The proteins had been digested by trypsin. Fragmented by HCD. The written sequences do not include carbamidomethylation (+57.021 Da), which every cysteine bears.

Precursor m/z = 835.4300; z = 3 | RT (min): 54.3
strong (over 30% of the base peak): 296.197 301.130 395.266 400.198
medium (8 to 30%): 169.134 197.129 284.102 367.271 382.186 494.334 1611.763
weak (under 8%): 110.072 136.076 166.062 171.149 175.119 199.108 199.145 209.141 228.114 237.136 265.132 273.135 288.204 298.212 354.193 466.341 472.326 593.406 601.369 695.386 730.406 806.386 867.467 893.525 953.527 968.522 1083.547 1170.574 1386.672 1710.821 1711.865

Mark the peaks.
b2 301.13
b3 400.20
int VPVV 395.27
int VPV 296.20
y15 1611.76
int VP 197.13
int PVVVV 494.33
int VP-28 169.13
b3-18 382.19
imm. H 110.07
a2 273.14
y8 968.52
y10 1170.57
int VV 199.15
y5 601.37
int VV-28 171.15
int VVV 298.21
y16 1710.82
y1 175.12
y15^2 806.39
y7 867.47
b6 695.39
y9 1083.55
imm. Y 136.08
y4 472.33
int HV 237.14
y6 730.41
int HV-28 209.14
b8 893.53
y2 288.20

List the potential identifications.
  YHVPVVVVPEGSASDTHEQ[+0.9840]AILR (confidence 0.99)